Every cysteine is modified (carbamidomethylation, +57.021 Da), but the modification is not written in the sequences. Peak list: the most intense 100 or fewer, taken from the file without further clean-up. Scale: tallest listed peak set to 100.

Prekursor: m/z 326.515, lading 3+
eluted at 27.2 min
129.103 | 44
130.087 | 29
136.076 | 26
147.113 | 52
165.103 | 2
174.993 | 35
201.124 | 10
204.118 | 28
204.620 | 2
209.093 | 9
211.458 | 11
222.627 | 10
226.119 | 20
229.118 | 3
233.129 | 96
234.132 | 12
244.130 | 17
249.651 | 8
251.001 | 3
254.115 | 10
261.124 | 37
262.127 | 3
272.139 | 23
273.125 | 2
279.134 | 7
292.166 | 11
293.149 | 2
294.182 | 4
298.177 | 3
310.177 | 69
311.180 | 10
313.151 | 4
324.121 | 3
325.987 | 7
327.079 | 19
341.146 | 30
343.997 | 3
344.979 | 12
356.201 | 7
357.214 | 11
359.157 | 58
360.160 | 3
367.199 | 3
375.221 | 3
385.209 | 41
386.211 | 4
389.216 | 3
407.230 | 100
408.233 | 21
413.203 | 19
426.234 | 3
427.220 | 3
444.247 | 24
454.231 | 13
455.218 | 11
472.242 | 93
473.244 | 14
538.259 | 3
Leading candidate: DKDLVPYK
Probability correct: 0.99
Theoretical neutral mass: 976.5229 Da; Backbone bonds with an ion: 6 of 7; From protein: Chaperone protein DnaK (dnaK, Q57AD7); Residues: 85-92; Protein's organism: Brucella abortus; Neutral mass: 976.523 Da; Stretches of unproven order: D1-K2
Marked peaks:
y1-H2O 129.10
y1-NH3 130.09
imm Y 136.08
y1 147.11
internal DL-CO 201.12
y3++ 204.12
y3++ isotope 204.62
b2-H2O 226.12
internal DL 229.12
internal PY-CO 233.13
internal PY-CO isotope 234.13
b2 244.13
internal PY 261.12
internal PY isotope 262.13
y2-H2O 292.17
y2-NH3 293.15
y2 310.18
y2 isotope 311.18
b3-H2O 341.15
internal KDL 357.21
b3 359.16
b3 isotope 360.16
y3 407.23
y3 isotope 408.23
a4 444.25
b4-H2O 454.23
b4-NH3 455.22
b4 472.24
b4 isotope 473.24

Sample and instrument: In terms of species, the sample is from Brucella abortus. Recorded for this sample: strain: 104-M; material: cells. Cleaved with trypsin. Instrument: Q Exactive.